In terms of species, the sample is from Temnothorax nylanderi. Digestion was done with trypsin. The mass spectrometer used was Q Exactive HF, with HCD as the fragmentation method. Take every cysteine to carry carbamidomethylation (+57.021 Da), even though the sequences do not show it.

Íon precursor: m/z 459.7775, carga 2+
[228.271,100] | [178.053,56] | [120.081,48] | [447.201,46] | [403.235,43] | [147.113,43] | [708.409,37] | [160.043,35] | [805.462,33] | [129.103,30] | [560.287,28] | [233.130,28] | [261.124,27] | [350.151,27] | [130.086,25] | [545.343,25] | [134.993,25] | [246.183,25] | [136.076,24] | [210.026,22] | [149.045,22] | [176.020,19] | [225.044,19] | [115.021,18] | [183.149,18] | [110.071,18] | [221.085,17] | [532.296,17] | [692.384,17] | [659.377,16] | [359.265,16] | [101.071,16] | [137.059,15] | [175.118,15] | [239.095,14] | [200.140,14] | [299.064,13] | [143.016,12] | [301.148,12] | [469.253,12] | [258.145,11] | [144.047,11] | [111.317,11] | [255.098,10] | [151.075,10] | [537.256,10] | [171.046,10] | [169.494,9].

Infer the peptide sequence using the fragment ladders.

Precursor record: m/z 459.7775 | charge 2+ | neutral mass 917.540 Da.

The y ions, taken from the C-terminus, build up from water plus a proton (19.018):
y1 147.113: +128.095 = K
y2 246.183: +99.070 = V
y3 359.265: +113.082 = L/I
y4 545.343: +186.078 = W
y5 708.409: +163.066 = Y
y6 805.462: +97.053 = P
Difference between MH+ and the last y ion: 113.09 = L/I

The matched peptide reads LPYWIVK and has a calculated mass of 917.537 Da. The masses do not tell L from I, so that choice is not read from the ladders.

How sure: 99%
Annotated peaks: 147.113 is y1 +K | 246.183 is y2 +V | 359.265 is y3 +I | 545.343 is y4 +W | 708.409 is y5 +Y | 805.462 is y6 +P | 403.235 is y6^2 | 560.287 is b4 | 129.103 is y1-18 | 130.086 is y1-17 | 183.149 is a2 | 532.296 is a4 | 447.201 is internal PYW | 136.076 is immonium Y